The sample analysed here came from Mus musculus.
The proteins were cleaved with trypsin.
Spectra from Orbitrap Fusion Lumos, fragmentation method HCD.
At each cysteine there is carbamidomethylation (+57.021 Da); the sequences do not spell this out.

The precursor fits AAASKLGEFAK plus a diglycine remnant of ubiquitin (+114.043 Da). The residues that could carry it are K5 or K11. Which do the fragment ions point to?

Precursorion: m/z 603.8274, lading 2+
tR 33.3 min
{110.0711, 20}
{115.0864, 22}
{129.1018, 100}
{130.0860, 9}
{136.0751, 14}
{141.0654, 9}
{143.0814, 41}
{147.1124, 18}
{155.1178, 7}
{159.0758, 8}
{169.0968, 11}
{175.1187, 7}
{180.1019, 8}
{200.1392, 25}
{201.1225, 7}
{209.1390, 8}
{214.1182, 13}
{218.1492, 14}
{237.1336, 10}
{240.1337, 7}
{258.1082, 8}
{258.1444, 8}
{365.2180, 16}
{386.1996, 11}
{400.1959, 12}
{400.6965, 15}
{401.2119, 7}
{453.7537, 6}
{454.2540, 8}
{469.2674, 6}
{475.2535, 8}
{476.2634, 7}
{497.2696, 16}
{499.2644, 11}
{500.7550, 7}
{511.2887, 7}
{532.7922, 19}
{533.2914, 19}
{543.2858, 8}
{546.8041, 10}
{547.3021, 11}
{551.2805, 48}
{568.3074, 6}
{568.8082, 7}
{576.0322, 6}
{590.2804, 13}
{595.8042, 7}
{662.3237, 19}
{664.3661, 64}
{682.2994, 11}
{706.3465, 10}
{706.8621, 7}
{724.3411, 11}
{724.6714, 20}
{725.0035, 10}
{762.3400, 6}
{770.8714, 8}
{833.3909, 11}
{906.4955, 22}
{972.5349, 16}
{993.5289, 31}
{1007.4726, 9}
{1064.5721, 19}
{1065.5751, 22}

Localized to K5: AAASK[GG]LGEFAK. The fragment evidence, y1 at 147.1124, y5 at 551.2805 and y6 at 664.3661, agrees with K5 but not with K11.

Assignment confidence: near certain, 99%
Matched peaks: 147.1124 [y1], 218.1492 [y2], 365.2180 [y3], 551.2805 [y5], 664.3661 [y6], 906.4955 [y7], 453.7537 [y7²⁺], 993.5289 [y8], 497.2696 [y8²⁺], 1064.5721 [y9], 532.7922 [y9²⁺], 568.3074 [y10²⁺], 143.0814 [b2], 214.1182 [b3], 543.2858 [b5], 129.1018 [y1-H2O], 130.0860 [y1-NH3], 200.1392 [y2-H2O], 201.1225 [y2-NH3], 115.0864 [a2], 401.2119 [int ASK[GG]], 533.2914 [y9²⁺ iso1], 568.8082 [y10²⁺ iso1], 1065.5751 [y9 iso1]